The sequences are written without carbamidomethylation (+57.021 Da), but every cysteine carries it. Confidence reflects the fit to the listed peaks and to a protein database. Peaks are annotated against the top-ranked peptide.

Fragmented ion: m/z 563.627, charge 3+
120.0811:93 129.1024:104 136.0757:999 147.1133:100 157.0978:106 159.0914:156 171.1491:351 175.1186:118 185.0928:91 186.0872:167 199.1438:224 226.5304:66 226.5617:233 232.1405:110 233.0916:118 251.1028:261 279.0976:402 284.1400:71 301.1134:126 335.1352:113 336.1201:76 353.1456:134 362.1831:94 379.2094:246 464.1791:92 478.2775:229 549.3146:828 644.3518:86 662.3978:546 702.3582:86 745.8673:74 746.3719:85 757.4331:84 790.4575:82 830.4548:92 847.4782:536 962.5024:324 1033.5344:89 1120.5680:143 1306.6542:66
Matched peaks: a2 = 171.1491, y8 = 962.5024, b2 = 199.1438, immonium W = 159.0914, y10 = 1120.5680, y1-H2O = 129.1024, y1 = 147.1133, y9 = 1033.5344, y12++ = 702.3582, y13++ isotope = 746.3719, y13++ = 745.8673, y11 = 1306.6542
Likeliest peptide: VVSPWSAEDCKGLLK (0.99)
Monoisotopic mass: 1687.8603 Da
Intensity explained: 23%
Backbone bonds with an ion: 7 of 14
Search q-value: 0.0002
Observed mass: 1687.859 Da
Probable second peptide in the scan: YDGQIAVFGR (2+), giving y1 = 175.1186, y2 = 232.1405, b2 = 279.0976, b3 = 336.1201, y3 = 379.2094, b4 = 464.1791, y4 = 478.2775, y5 = 549.3146, y6 = 662.3978, y7 = 790.4575, y8 = 847.4782

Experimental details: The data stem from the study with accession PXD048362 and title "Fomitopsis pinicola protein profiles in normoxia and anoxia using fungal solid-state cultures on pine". The biological material was derived from Fomitopsis pinicola. Proteins run briefly into SDS-PAGE, excised as a single band, trypsin digested; peptides analysed by LC-MS/MS on an Orbitrap (Q-Exactive HF / Exploris 480). The protein sample was treated with trypsin for digestion. Spectrometer: Orbitrap Exploris 480.